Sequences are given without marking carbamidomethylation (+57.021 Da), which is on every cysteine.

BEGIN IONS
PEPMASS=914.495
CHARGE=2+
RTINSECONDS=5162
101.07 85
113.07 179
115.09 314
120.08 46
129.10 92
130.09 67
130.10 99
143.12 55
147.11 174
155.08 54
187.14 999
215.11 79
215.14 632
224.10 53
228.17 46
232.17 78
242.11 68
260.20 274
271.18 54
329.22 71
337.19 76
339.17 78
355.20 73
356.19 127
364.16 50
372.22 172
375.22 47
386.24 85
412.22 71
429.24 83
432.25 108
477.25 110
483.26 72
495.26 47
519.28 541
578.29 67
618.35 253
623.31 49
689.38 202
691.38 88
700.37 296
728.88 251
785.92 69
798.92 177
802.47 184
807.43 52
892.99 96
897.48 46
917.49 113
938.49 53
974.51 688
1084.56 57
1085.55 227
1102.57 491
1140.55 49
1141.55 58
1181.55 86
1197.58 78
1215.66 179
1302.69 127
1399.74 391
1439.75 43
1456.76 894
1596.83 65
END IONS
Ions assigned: 187.14 -> a(2) | 1456.76 -> y(15) | 974.51 -> y(10) | 215.14 -> b(2) | 519.28 -> y(5) | 1102.57 -> y(11) | 1399.74 -> y(14) | 700.37 -> y(14)++ | 260.20 -> y(2) | 618.35 -> y(6) | 728.88 -> y(15)++ | 1085.55 -> y(11)-NH3 | 689.38 -> y(7) | 802.47 -> y(8) | 1215.66 -> y(12) | 798.92 -> y(16)-NH3++ | 147.11 -> y(1) | 372.22 -> b(3) | 1302.69 -> y(13) | 917.49 -> y(9) | 432.25 -> y(4) | 129.10 -> y(1)-H2O | 691.38 -> y(14)-H2O++ | 101.07 -> imm. Q | 429.24 -> b(4) | 215.11 -> int R[Deamidated]G | 355.20 -> b(3)-NH3 | 483.26 -> int PSLQG | 412.22 -> b(4)-NH3 | 242.11 -> int GPS | 130.09 -> y(1)-NH3 | 1596.83 -> y(16)-NH3 | 1084.56 -> y(11)-H2O | 155.08 -> int GP | 271.18 -> int LR[Deamidated] | 224.10 -> int GPS-H2O | 807.43 -> y(16)++ | 375.22 -> y(3) | 1439.75 -> y(15)-NH3
Putative peptide: TLR[Deamidated]GPSLQGDLAVSGDIK, 0.99
Modifications: citrullination on R3 | Elemental formula: C78H134N22O28 | Monoisotopic mass: 1826.9738 Da | Share of listed intensity explained: 80% | Bond coverage: 16 of 17 | Species: Homo sapiens | Observed mass: 1826.975 Da | Stretches of unproven order: T1-L2

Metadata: Sample source (organism): Homo sapiens. Sample conditions: material: saliva; clinical group: healthy; fraction: 5. Fragmentation method: HCD.